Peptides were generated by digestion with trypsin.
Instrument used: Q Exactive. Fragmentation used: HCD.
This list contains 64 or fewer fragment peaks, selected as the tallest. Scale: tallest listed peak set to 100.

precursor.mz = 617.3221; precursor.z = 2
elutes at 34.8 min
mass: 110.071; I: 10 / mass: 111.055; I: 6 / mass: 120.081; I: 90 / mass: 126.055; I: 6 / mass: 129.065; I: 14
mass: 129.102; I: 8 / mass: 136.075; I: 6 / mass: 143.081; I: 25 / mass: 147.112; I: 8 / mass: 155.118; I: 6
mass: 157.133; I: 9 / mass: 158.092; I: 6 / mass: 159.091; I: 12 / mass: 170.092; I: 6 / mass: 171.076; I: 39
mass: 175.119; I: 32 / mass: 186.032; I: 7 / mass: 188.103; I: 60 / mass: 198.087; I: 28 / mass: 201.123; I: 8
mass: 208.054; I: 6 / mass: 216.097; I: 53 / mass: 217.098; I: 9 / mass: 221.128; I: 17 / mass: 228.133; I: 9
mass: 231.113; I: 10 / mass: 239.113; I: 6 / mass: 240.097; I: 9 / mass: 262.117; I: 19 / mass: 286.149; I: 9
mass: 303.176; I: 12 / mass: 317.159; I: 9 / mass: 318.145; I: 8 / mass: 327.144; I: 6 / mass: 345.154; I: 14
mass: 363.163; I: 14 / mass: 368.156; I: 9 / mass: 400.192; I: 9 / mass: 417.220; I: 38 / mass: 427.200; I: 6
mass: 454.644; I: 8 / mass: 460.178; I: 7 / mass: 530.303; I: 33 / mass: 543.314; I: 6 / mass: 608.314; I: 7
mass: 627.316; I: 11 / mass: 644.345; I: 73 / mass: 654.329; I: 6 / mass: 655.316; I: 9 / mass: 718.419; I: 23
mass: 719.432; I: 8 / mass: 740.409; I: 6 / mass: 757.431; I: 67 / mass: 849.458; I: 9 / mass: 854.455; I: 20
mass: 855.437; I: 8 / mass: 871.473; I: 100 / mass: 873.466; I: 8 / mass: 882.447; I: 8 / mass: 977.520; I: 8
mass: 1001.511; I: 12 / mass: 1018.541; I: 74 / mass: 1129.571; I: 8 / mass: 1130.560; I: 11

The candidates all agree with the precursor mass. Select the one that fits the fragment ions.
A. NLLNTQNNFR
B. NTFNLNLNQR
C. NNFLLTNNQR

B: NTFNLNLNQR.

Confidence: almost certain
Fragment matches:
mz,ion
120.081,immonium F
158.092,y(1)-NH3
175.119,y(1)
188.103,a(2)
198.087,b(2)-H2O
216.097,b(2)
228.133,internal NL
262.117,internal FN
286.149,y(2)-NH3
303.176,y(2)
345.154,b(3)-H2O
363.163,b(3)
400.192,y(3)-NH3
417.220,y(3)
460.178,b(4)-NH3
530.303,y(4)
608.314,p-H2O++
627.316,y(5)-NH3
644.345,y(5)
740.409,y(6)-NH3
757.431,y(6)
871.473,y(7)
1001.511,y(8)-NH3
1018.541,y(8)